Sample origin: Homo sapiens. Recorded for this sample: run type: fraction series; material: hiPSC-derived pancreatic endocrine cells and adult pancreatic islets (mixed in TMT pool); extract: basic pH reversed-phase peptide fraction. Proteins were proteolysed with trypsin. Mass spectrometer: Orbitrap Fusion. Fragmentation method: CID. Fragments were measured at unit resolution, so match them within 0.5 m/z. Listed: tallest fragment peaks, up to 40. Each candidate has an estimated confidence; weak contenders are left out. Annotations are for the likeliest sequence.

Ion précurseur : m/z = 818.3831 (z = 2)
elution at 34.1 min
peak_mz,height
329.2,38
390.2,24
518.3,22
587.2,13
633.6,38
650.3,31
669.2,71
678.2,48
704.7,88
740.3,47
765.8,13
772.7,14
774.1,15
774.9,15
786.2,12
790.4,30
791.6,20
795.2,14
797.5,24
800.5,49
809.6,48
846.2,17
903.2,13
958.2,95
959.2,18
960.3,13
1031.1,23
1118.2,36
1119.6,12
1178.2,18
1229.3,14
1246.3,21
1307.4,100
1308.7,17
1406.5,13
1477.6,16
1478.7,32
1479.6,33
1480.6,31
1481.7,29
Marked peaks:
- 329.2: y3
- 790.4: y8
- 958.2: y10
- 1118.2: y11
- 1246.3: y12
- 390.2: b1
- 518.3: b2
- 678.2: b3
- 774.9: b4
- 846.2: b5
- 903.2: b6
- 1031.1: b8
- 1178.2: b9
- 1307.4: b10
- 587.2: y5-H2O
- 1229.3: y12-NH3
- 650.3: a3
- 809.6: parent-H2O^2+
- 959.2: y10 M+1
Top candidate: (tmt)-C(cam)QC(cam)PAGGAFEGPR, 99%
PTMs: a TMT 6/10/11-plex tag on the N-terminus, carbamidomethylation on C1 and carbamidomethylation on C3